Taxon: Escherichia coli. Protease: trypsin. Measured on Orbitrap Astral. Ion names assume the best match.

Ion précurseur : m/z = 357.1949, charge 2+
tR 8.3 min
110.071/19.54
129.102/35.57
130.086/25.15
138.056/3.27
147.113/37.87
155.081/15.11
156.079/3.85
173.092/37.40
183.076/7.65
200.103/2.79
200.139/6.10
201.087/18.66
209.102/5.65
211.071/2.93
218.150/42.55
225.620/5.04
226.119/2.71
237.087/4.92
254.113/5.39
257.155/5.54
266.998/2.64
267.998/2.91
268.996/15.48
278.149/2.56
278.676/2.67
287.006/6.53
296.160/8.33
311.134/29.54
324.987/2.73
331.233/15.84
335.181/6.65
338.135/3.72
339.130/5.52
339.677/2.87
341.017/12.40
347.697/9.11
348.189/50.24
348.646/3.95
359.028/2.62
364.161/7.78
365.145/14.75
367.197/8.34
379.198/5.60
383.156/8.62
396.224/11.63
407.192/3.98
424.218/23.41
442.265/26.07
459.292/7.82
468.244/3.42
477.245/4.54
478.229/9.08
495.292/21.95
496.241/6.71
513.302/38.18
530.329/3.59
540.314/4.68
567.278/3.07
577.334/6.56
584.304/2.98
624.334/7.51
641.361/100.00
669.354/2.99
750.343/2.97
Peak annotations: 147.113 y1, 218.150 y2, 331.233 y3, 442.265 y4, 513.302 y5, 257.155 y5²⁺, 201.087 b2, 383.156 b4, 496.241 b5, 567.278 b6, 129.102 y1-H2O, 130.086 y1-NH3, 200.139 y2-H2O, 624.334 y6-H2O, 183.076 b2-H2O, 254.113 b3-H2O, 365.145 b4-H2O, 478.229 b5-H2O, 173.092 a2, 468.244 a5, 348.189 p-H2O²⁺, 296.160 internal AQ(-nh3)I, 367.197 internal AQ(-nh3)IA
Top hit: AEAQ(-nh3)IAK
Assignment confidence: weak
Could also be: none close
Precursor neutral mass: 712.375 Da